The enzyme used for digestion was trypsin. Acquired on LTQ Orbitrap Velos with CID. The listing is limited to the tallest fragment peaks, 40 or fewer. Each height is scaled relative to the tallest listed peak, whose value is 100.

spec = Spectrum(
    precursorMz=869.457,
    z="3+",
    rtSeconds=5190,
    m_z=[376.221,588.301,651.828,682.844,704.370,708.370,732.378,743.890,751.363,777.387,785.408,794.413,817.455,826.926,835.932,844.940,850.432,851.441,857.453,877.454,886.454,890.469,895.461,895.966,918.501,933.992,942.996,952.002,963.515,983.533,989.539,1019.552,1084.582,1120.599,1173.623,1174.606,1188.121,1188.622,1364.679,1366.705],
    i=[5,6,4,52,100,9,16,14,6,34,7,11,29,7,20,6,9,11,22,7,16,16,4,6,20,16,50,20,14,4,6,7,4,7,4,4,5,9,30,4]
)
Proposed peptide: TAATSEALAKETGAIATTTLPDFIGR 90%
PTMs: none
Formula: C113H188N30O40
Calculated monoisotopic mass: 2605.3599 Da
Cleavages seen: 8 of 25
Neutral mass: 2605.349 Da
Residues the ladder does not order: T1-A14, P21-I24, G25-R26
Annotation:
y6 704.37
b20-H2O++ 943.00
y7 817.46
b20++ 952.00
y8 918.50
b18-H2O++ 835.93
b19-H2O++ 886.45
b16++ 743.89
b17++ 794.41
b15++ 708.37
b24++ 13C 1188.62
y10 1120.60
y9 1019.55
b17-H2O++ 785.41
b18++ 844.94
b19++ 13C 895.97
b24++ 1188.12
b19++ 895.46
b14++ 651.83
y11-H2O 1173.62